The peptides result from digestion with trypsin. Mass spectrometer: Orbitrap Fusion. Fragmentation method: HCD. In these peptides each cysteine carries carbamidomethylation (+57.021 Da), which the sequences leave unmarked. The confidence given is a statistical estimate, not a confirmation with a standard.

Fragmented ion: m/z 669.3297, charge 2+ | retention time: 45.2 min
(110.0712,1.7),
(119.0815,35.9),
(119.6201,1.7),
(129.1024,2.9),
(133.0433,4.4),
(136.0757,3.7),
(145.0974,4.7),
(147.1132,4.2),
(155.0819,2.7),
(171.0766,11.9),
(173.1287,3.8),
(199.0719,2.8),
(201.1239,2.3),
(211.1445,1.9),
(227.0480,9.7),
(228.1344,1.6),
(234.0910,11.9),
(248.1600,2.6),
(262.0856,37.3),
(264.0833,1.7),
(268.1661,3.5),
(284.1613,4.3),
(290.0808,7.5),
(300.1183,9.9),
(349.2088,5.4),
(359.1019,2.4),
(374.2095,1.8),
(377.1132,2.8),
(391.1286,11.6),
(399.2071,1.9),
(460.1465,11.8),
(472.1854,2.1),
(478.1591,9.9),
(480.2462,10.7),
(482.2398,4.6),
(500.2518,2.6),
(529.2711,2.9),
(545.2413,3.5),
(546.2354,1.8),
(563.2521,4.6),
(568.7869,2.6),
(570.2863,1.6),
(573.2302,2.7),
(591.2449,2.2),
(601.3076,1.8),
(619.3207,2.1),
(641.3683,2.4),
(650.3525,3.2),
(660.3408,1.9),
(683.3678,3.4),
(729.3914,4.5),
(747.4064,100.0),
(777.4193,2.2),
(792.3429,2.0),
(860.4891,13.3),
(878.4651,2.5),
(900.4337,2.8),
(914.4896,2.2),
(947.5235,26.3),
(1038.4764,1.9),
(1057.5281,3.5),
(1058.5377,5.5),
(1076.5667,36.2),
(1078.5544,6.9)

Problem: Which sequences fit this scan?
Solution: {"TCESLPGIMTTK": "good, 90%"}

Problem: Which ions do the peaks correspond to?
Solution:
147.11	y1
248.16	y2
349.21	y3
480.25	y4
650.35	y6
747.41	y7
374.21	y7(2+)
860.49	y8
947.52	y9
1076.57	y10
262.09	b2
391.13	b3
478.16	b4
591.24	b5
129.10	y1-H2O
729.39	y7-H2O
460.15	b4-H2O
573.23	b5-H2O
234.09	a2
563.25	a5
155.08	int. PG
173.13	int. SL-CO
201.12	int. SL
211.14	int. LP
268.17	int. LPG
290.08	int. CE
359.10	int. CES-H2O
377.11	int. CES
399.21	int. PGIM
500.25	int. PGIMT
133.04	imm C(cam)

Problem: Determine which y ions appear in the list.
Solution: y1, y2, y3, y4, y6, y7, y8, y9 and y10.

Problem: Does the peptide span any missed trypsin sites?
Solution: None.

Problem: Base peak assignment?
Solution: The ion y7 gives the peak at m/z 747.4064; it corresponds to the last 7 residues (PGIMTTK), charge 1+.

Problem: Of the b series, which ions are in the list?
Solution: b2, b3, b4 and b5.